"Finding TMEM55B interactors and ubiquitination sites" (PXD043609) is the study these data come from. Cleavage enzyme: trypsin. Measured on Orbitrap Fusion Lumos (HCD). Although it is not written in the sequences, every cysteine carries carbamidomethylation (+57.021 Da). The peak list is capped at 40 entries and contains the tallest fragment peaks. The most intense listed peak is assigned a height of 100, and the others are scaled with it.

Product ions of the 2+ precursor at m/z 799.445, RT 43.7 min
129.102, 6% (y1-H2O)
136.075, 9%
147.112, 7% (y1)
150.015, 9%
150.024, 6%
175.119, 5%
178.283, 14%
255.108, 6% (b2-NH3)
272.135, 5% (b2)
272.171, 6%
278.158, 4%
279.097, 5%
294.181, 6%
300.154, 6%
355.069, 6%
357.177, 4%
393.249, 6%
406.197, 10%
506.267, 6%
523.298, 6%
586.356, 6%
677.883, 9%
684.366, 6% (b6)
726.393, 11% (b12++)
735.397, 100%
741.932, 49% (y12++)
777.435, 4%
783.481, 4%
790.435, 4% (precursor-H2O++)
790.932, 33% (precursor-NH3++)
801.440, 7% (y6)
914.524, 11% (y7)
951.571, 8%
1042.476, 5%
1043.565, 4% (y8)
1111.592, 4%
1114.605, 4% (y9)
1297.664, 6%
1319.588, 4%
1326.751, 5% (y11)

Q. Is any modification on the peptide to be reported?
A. No modification to report.

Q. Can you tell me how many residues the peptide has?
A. 13 residues in total.

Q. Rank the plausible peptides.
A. DRVLAELPQCLRK
Probability correct: 0.99

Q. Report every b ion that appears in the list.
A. b2, b6 and b12.

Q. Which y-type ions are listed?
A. y1, y6, y7, y8, y9, y11 and y12.